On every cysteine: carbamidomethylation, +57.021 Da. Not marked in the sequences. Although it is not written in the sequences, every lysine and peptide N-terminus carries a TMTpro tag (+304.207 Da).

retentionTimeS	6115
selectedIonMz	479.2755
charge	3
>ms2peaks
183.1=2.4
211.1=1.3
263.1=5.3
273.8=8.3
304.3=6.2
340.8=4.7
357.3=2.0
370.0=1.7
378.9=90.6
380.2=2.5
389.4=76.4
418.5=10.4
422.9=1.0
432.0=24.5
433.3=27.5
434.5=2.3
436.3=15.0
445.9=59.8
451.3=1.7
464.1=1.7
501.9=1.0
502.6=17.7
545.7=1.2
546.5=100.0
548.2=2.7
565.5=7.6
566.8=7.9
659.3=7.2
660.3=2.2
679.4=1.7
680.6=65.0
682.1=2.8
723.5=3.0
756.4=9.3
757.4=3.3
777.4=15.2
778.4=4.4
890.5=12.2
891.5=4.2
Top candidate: LFDPIIEER
Certainty: near certain
Also possible: nothing close
Molecular formula: C60[13C]7H107N13[15N]2O19; Theoretical neutral mass: 1434.8043 Da; Mass error: +0.2 ppm; Explained intensity: 88%; Bonds covered: 7 of 8; Organism: Mus musculus; Precursor neutral mass: 1434.805 Da; Termini: one end was not made by the enzyme
Assigned peaks: 273.8 = y4++, 304.3 = y2+, 378.9 = y6++, 389.4 = b4++, 418.5 = b1+, 433.3 = y3+, 436.3 = y7++, 445.9 = b5++, 502.6 = b6++, 546.5 = y4+, 565.5 = b2+, 659.3 = y5+, 660.3 = y5+ iso1, 680.6 = b3+, 756.4 = y6+, 757.4 = y6+ iso1, 777.4 = b4+, 778.4 = b4+ iso1, 890.5 = b5+, 891.5 = b5+ iso1

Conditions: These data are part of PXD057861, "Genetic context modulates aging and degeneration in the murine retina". The analysed material came from Mus musculus. Experimental condition: material: retina; mixed conditions: nine mouse strains at 4, 12 and 18 months, both sexes, plus pooled carrier channel. The digestion used trypsin. Tandem mass spectra were obtained on Orbitrap Eclipse by means of CID fragmentation. Fragment masses are of low resolution, good to about 0.5 m/z.